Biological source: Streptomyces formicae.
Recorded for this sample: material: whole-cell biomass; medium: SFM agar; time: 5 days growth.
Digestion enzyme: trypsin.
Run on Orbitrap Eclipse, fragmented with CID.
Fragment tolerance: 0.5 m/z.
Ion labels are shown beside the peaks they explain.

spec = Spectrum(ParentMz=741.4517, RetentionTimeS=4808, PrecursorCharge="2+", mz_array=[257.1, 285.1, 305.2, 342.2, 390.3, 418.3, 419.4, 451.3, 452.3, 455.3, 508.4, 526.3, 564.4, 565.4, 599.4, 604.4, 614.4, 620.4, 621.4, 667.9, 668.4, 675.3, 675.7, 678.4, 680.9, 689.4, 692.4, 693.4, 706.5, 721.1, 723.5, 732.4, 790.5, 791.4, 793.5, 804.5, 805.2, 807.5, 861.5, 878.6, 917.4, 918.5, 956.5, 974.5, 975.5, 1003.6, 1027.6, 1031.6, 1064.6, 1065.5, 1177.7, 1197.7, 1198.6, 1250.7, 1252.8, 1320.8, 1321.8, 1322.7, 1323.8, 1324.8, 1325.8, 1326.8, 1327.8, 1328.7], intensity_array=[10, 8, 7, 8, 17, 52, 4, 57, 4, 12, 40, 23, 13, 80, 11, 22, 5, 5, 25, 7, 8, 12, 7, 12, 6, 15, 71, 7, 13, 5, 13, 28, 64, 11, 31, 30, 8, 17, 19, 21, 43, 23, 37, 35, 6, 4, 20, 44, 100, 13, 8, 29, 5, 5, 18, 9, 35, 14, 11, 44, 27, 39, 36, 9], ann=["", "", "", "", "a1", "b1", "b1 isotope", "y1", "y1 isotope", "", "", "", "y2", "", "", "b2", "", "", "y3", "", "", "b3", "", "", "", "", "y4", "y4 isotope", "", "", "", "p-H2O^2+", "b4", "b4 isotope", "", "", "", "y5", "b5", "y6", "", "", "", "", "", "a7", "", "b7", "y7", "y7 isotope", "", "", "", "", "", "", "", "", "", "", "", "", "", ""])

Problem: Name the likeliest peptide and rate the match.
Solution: [+304.2071]-IWADAGIK[+304.2071] (0.99)

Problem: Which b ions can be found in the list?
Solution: b1, b2, b3, b4, b5 and b7.

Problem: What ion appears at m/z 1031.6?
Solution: The peak at m/z 1031.6 comes from b7, that is, the first 7 residues (IWADAGI), charge 1+.

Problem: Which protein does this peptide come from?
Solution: Putative sugar transporter sugar binding protein (KY5_5359, A0A291QFS3), residues 159 to 166.

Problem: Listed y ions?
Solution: y1, y2, y3, y4, y5, y6 and y7.